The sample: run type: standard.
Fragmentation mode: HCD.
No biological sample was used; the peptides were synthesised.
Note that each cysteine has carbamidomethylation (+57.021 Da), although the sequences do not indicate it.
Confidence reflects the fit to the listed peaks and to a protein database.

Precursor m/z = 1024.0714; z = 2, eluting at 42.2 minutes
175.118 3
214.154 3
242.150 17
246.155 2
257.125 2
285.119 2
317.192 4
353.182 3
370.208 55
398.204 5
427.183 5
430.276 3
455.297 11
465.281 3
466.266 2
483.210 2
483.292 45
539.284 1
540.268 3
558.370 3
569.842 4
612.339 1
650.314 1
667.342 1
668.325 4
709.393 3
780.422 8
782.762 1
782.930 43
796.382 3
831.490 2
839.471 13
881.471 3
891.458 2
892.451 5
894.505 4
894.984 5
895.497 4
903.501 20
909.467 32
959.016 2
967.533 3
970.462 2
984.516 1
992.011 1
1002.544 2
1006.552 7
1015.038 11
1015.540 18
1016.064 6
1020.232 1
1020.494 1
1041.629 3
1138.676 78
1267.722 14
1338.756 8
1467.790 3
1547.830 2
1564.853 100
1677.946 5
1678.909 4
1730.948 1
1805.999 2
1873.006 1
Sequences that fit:
1) LQQLPEAEPPLCLKLAAR [0.99]
PTMs: only the fixed ones
Theoretical neutral mass: 2046.1296 Da
Intensity explained: 89%
Bonds covered: 15 of 17
Neutral mass: 2046.128 Da
Fragment assignments: y1 (175.118), a2 (214.154), b2 (242.150), y2 (246.155), int. QQ (257.125), y3 (317.192), b3-NH3 (353.182), b3 (370.208), int. PEAE (427.183), y4 (430.276), a4 (455.297), b4-H2O (465.281), b4-NH3 (466.266), b4 (483.292), y5 (558.370), y10++ (569.842), b6 (709.393), b7 (780.422), y14++ (782.930), y7 (831.490), y15++ (839.471), a8 (881.471), b8-H2O (891.458), b8-NH3 (892.451), y16-H2O++ (894.505), y16-NH3++ (894.984), y16++ (903.501), b8 (909.467), y17-NH3++ (959.016), y17++ (967.533), prec-NH3++ (1015.540), y9 (1041.629), y10 (1138.676), y11 (1267.722), y12 (1338.756), y13 (1467.790), y14-NH3 (1547.830), y14 (1564.853), y15 (1677.946), b15 (1730.948), y16 (1805.999), b17 (1873.006)